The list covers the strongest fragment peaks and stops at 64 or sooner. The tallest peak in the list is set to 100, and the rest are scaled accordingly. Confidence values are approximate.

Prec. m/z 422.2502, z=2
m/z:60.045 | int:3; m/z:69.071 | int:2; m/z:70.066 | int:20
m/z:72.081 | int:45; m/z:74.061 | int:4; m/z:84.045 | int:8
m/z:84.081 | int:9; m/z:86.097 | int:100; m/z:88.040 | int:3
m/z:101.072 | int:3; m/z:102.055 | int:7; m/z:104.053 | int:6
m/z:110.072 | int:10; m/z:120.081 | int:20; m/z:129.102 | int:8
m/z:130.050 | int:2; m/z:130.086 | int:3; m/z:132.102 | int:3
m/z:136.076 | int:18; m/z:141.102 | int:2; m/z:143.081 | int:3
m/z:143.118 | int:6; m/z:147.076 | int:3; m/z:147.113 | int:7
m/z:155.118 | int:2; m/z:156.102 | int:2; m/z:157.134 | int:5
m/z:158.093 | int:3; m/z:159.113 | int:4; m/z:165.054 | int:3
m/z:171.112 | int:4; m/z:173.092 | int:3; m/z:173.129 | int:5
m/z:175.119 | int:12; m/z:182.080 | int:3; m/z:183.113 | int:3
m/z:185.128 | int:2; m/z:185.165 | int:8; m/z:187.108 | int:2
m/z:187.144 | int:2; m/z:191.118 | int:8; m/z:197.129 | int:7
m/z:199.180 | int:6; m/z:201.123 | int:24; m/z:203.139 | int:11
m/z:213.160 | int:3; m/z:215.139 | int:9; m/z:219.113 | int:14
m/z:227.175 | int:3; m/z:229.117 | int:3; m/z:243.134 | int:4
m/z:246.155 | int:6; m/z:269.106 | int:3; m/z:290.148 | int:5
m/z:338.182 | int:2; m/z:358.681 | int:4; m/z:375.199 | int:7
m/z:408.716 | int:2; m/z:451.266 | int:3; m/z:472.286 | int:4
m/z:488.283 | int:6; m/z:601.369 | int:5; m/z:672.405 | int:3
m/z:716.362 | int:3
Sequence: ELLLEAR - 90% or EIILEAR - 5%
The sequence fits with Ile and with Leu.
Mods: none
Molecular formula: C37H66N10O12
Calculated mass: 842.4862 Da
Error: -0.4 ppm
Backbone bonds with an ion: 5 of 6
Measured neutral mass: 842.486 Da
Residues the ladder does not order: E1-L2
Peak labels (top candidate): 84.05 imm. E-H2O, 86.10 imm. L/I, 102.06 a1, 158.09 y1-NH3, 175.12 y1, 215.14 a2, 243.13 b2, 246.16 y2, 375.20 y3, 488.28 y4, 601.37 y5

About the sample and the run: Organism(s): Giardia lamblia ATCC 50803. Sample conditions: material: trophozoite cells; medium: TYI-S-33; strain: WB-C6; genotype: parental, metronidazole sensitive. Digestion was done with trypsin. MS/MS on Q Exactive Plus, fragmentation by HCD.